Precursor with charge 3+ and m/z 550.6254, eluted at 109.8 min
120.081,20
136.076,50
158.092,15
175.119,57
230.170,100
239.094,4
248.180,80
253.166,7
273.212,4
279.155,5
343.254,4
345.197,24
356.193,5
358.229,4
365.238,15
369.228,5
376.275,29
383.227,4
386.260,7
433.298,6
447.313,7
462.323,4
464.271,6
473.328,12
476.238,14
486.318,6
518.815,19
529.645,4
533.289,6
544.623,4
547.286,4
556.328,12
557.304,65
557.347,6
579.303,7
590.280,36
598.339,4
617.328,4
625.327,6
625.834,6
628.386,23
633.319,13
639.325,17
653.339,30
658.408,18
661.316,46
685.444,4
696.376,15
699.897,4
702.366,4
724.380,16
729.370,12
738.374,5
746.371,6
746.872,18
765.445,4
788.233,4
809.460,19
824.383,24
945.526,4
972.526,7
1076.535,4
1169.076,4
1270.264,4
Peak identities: imm Y 136.076; y1-NH3 158.092; y1 175.119; intact tag 230.170; y5 2+ 279.155; b1 345.197; y3-NH3 356.193; b2 476.238; p-H2O 3+ 544.623; b7 2+ 547.286; y5 557.304; y10-NH3 2+ 579.303; b3 590.280; a4 633.319; b9 2+ 639.325; y11 2+ 653.339; b4 661.316; y6-NH3 696.376; b11-H2O 2+ 729.370; b11 2+ 738.374; y7-NH3 809.460; b5 824.383; y8-NH3 972.526; b7-NH3 1076.535
Top hit: (tmt)-DMNAYIRPSPTR, probability 0.99
Formula: C68[13C]4H117N20[15N]O21S
Theoretical neutral mass: 1648.8558 Da
Error: -0.9 ppm
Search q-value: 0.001
Protein: Methylmalonic aciduria type A protein, mitochondrial (MMAA, Q8IVH4)
Residues: 203-214
Organism: Homo sapiens

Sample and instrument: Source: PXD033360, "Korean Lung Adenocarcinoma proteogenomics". Material from Homo sapiens was analysed. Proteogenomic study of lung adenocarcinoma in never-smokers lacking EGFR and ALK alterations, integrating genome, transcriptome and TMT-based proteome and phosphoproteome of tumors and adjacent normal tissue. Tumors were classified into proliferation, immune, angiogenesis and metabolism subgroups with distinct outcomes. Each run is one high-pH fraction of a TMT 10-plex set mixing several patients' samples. The proteins had been digested by trypsin. Fragment spectra were generated by HCD and measured on Q Exactive.